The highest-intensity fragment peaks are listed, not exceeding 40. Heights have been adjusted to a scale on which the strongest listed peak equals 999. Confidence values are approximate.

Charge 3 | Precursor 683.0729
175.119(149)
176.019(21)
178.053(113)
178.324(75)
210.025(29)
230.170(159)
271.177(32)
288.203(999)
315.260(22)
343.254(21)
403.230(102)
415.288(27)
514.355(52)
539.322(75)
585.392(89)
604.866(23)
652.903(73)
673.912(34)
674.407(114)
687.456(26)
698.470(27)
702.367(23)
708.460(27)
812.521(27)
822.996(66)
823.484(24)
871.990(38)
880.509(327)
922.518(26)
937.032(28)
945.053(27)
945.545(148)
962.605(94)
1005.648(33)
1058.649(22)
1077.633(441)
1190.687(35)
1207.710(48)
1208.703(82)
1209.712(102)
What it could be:
  (tmt)-KGVAINFVK(tmt)NDDIR (prob. 75%)
  K(tmt)GVAINFVK(tmt)NDDIR (prob. 25%)
The site of the modification is ambiguous.
Protein match: Eukaryotic initiation factor 4A-III (EIF4A3, P38919)
Position in protein: 374-387
Species: Homo sapiens
Observed mass: 2046.197 Da
Assignments (top candidate): 175.119 y1, 288.203 y2, 403.230 y3, 415.288 b2, 514.355 b3, 585.392 b4, 698.470 b5, 812.521 b6, 1058.649 b8, 708.460 b9²⁺, 822.996 b11²⁺, 880.509 b12²⁺, 271.177 y2-NH3, 871.990 b12-NH3²⁺, 702.367 K(tmt)NDD internal, 230.170 cleaved tag

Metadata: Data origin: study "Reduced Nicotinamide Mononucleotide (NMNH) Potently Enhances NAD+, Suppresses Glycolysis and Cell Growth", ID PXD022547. The biological source of the sample is Homo sapiens. Sample details: material: cultured cells. The proteins had been digested by trypsin. Note that the data were acquired on Orbitrap Fusion Lumos with HCD fragmentation.